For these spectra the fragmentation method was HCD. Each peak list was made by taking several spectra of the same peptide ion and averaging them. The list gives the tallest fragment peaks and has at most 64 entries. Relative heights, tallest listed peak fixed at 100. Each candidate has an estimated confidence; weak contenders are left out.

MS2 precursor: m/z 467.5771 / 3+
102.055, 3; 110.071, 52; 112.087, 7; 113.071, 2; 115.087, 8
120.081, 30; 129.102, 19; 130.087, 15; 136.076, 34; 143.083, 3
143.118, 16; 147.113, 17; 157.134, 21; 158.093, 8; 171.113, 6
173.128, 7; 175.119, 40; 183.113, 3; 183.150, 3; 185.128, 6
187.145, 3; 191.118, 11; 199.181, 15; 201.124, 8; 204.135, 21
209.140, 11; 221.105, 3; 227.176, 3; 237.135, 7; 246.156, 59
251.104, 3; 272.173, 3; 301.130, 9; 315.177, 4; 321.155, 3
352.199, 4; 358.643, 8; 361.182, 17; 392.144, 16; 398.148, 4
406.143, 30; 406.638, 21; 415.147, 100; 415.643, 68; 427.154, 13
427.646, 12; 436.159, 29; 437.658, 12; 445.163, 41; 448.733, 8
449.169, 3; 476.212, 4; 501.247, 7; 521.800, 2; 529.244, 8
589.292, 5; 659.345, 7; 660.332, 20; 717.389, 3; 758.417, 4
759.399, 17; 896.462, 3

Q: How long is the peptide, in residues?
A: Length: 12 residues.

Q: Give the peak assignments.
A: 110.071 imm(H), 112.087 imm(R-17), 136.076 imm(Y), 158.093 y1-17, 175.119 y1, 199.181 a2, 227.176 b2, 246.156 y2, 361.182 y3, 448.733 y8^2, 476.212 y4, 529.244 int. LDYH, 589.292 y5, 660.332 y6, 759.399 y7, 896.462 y8

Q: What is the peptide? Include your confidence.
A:
1. ILDYHVALDN[+0.9840]AR (confidence 99%)

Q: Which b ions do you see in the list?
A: b2.